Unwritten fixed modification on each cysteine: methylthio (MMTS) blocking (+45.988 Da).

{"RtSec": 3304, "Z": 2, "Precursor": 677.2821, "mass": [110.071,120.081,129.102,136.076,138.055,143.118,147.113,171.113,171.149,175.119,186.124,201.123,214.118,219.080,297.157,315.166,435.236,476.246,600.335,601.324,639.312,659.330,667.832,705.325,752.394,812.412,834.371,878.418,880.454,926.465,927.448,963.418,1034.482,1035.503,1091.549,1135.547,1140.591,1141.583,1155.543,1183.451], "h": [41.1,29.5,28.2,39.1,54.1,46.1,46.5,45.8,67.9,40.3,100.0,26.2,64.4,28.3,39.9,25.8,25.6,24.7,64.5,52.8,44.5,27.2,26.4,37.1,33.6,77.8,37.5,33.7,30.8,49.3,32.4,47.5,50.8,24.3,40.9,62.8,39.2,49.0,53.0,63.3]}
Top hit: VACAEEWQESR (confidence 99%)
PTMs: only the fixed ones; Molecular formula: C55H84N16O20S2; Mass error: +0.5 ppm; Share of listed intensity explained: 18%; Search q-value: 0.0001; Order not fixed by the main ion series: V1-A2, C3-A4, W7-S10
Fragment matches:
m/z 175.119: y1
m/z 705.325: y5
m/z 834.371: y6
m/z 963.418: y7
m/z 1183.451: y9
m/z 171.113: b2
m/z 143.118: a2

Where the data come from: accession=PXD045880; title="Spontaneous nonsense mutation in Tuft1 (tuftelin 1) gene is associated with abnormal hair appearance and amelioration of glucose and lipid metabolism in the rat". Sample source (organism): Rattus norvegicus. Recorded for this sample: strain: BXH6 recombinant inbred; material: liver; genotype: Tuft1 nonsense mutant. Proteins were digested with trypsin. How were the spectra acquired? On Orbitrap Exploris 480, using HCD.